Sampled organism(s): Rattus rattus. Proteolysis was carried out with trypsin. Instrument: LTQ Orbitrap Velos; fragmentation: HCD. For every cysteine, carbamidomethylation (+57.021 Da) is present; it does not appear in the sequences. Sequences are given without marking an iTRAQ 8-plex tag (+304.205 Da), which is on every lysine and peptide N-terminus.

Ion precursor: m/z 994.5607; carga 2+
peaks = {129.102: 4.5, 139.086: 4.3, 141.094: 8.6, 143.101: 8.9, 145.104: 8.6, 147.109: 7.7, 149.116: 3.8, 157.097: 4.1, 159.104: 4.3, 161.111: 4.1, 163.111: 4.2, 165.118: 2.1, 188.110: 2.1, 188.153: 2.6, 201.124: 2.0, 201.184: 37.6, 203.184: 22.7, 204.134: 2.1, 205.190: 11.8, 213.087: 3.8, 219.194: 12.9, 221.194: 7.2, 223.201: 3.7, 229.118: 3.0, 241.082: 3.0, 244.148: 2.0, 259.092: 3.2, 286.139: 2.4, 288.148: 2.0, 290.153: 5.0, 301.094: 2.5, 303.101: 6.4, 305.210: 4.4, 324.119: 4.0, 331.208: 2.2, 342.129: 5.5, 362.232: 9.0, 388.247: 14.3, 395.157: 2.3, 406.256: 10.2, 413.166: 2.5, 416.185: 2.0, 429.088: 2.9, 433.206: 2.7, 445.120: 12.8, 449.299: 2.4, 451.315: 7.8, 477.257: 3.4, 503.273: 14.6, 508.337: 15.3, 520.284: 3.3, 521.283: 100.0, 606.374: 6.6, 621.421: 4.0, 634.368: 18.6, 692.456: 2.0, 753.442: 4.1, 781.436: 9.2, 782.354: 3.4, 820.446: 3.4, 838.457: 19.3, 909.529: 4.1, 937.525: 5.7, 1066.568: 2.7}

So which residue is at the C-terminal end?
That is lysine (K).

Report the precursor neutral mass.
It comes to 1987.107 Da, via (m/z − 1.00728) × 2.

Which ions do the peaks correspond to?
y1 +K 451.315 | y2 +G 508.337 | y3 +I 621.421 | y4 +A 692.456 | b1 +T 406.256 | b2 +D 521.283 | b3 +I 634.368 | b4 +F 781.436 | b5 +G 838.457 | b6 +V 937.525 | b7 +E 1066.568 | b2-H2O 503.273 | b5-H2O 820.446 | a3 606.374 | a4 753.442 | a6 909.529 | internal GV-CO 129.102 | internal GV 157.097 | internal DI-CO 201.124 | internal DI 229.118 | internal EE-H2O 241.082 | internal EE 259.092 | internal GVE 286.139 | internal DIFG 433.206 | whole tag 305.210

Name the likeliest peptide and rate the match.
TDIFGVEETAIGK
Confidence: very strong

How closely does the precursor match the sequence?
By calculation the m/z is 994.5616, which means an error of -0.9 ppm.

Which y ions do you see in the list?
y1, y2, y3 and y4.

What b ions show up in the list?
b1, b2, b3, b4, b5, b6 and b7.